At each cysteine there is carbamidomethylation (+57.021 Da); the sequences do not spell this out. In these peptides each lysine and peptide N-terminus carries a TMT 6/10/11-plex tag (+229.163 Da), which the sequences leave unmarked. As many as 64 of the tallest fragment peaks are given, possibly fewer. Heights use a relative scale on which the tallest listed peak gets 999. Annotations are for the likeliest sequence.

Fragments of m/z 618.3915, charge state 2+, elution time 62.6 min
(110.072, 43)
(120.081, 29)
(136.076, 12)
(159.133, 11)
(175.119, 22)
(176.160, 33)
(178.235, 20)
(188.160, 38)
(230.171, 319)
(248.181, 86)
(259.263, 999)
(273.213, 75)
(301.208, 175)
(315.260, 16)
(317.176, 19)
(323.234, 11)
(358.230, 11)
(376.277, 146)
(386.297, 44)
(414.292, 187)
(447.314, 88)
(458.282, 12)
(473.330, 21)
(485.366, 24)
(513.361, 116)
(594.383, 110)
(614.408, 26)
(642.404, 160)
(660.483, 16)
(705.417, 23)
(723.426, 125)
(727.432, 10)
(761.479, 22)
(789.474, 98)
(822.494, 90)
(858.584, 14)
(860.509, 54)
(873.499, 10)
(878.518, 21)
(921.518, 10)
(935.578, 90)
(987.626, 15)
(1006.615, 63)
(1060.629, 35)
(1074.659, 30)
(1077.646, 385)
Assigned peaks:
120.081	imm. F
230.171	tag ion
273.213	a1
301.208	b1
376.277	y1
386.297	a2
414.292	b2
447.314	y2
485.366	a3
513.361	b3
594.383	y3
614.408	a4
642.404	b4
705.417	y4-H2O
723.426	y4
761.479	a5
789.474	b5
822.494	y5
860.509	b6
935.578	y6
Interpretation: ALVEFAK
Chance of being right: 99%
Precursor error: -0.5 ppm | Matched intensity: 50% | From protein: Uncharacterized N-acetyltransferase YlbP (ylbP, O34468) | Position in protein: 99-105 | Species: Bacillus subtilis | Measured neutral mass: 1234.768 Da | Order not shown by the fragments: none

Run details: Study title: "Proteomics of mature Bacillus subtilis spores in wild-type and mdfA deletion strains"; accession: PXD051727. The sample comes from Bacillus subtilis PY79. Conditions of this sample: strain: PY79; material: mature spores; extract: high pH reversed-phase peptide fraction; fraction: 6. Digestion of the proteins employed trypsin. Instrument used: Orbitrap Fusion.